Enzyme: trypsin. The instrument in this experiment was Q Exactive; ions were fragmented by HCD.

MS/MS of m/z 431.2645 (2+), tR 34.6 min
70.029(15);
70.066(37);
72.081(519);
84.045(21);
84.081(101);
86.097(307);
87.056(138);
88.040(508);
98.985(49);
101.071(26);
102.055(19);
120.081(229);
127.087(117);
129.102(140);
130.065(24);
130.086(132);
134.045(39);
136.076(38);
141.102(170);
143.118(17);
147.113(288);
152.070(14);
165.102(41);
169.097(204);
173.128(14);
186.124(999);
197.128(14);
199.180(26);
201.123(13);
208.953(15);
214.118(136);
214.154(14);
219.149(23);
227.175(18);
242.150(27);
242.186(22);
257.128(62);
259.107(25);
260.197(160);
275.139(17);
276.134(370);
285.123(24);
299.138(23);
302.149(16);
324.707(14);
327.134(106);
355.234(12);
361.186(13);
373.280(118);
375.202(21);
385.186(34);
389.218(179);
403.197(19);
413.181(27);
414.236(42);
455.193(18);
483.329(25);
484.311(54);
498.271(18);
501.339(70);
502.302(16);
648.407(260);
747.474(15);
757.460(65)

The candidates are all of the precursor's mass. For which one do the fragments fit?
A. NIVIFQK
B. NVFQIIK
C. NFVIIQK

Answer: B

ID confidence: 0.99
Interpreted peaks: y1 = 147.11, y2 = 260.20, y3 = 373.28, y4 = 501.34, y5 = 648.41, y5++ = 324.71, y6 = 747.47, b2 = 214.12, b3 = 361.19, y1-H2O = 129.10, y1-NH3 = 130.09, y2-H2O = 242.19, y4-H2O = 483.33, y4-NH3 = 484.31, a1 = 87.06, a2 = 186.12, II-CO internal = 199.18, QI-CO internal = 214.15, II internal = 227.18, QI internal = 242.15, FQ internal = 276.13, QII internal = 355.23, VFQ internal = 375.20, FQI internal = 389.22, FQII internal = 502.30, immonium V = 72.08, immonium Q-NH3 = 84.05, immonium K-NH3 = 84.08, immonium L/I = 86.10, immonium Q = 101.07, immonium F = 120.08